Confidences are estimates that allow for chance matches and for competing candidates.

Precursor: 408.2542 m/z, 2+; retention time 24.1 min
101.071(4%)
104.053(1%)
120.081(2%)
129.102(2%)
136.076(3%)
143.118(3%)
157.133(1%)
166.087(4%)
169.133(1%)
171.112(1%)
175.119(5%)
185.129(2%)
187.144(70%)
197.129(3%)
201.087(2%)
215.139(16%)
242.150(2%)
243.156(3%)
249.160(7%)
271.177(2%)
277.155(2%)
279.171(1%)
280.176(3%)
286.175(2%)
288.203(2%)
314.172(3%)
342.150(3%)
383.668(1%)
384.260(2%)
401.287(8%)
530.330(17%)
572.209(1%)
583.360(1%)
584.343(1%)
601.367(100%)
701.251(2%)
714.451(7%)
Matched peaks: 175.12 [y1], 288.20 [y2], 401.29 [y3], 530.33 [y4], 601.37 [y5], 714.45 [y6], 215.14 [b2], 286.18 [b3], 271.18 [y2-NH3], 384.26 [y3-NH3], 583.36 [y5-H2O], 584.34 [y5-NH3], 197.13 [b2-H2O], 187.14 [a2], 157.13 [internal IA-CO], 185.13 [internal IA], 201.09 [internal AE], 314.17 [internal IAE]
Hits: {"TIAEIIR": "85%", "TLAELLR": "10%"}
These differ only by I and L, which have the same mass.
Chemical formula: C36H66N10O11
Calculated monoisotopic mass: 814.4913 Da
Matched intensity: 84%
Bond coverage: 6 of 6

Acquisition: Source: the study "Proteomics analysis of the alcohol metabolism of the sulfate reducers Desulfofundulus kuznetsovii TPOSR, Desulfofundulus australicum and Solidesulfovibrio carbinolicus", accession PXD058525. Mid-exponential cells pelleted, sonicated, reduced (DTT), urea-denatured, acrylamide-alkylated, protein aggregation capture on magnetic beads, on-bead trypsin digestion, C8 cleanup; label-free nLC-MS/MS on Orbitrap Exploris 480. Experimental condition: organism: Desulfofundulus kuznetsovii; strain: TPOSR; material: cells; genotype: wild type; treatment: electron donor: lactate (control); dose: 20 mM; time: mid-exponential phase; setting: 55 °C. Digest: trypsin. Fragment spectra were generated by HCD and measured on Orbitrap Exploris 480.